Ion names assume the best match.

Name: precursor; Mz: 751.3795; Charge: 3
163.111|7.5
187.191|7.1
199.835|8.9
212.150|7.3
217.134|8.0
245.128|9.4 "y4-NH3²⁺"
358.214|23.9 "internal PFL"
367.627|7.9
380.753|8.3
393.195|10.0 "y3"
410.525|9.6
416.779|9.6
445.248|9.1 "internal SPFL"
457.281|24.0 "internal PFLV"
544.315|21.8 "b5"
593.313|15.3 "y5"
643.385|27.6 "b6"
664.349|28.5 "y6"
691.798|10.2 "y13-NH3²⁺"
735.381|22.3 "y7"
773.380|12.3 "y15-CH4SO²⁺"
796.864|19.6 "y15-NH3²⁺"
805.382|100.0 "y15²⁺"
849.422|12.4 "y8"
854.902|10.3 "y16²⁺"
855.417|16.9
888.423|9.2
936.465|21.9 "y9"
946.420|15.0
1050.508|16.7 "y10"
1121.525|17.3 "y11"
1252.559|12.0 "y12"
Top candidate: VSPFLVPLM(ox)MANSNAASISMR - 0.50; else VSPFLVPLMM(ox)ANSNAASISMR - 0.50

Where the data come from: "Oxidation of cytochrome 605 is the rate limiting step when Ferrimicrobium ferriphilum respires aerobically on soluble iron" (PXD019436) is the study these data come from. Organism: Ferrimicrobium acidiphilum DSM 19497. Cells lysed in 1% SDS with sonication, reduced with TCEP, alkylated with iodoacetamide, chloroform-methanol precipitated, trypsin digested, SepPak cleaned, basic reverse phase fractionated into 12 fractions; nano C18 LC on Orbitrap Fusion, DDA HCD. Experimental condition: strain: DSM 19497; material: cells. Digestion was done with trypsin. Spectra were recorded on Orbitrap Fusion using HCD fragmentation.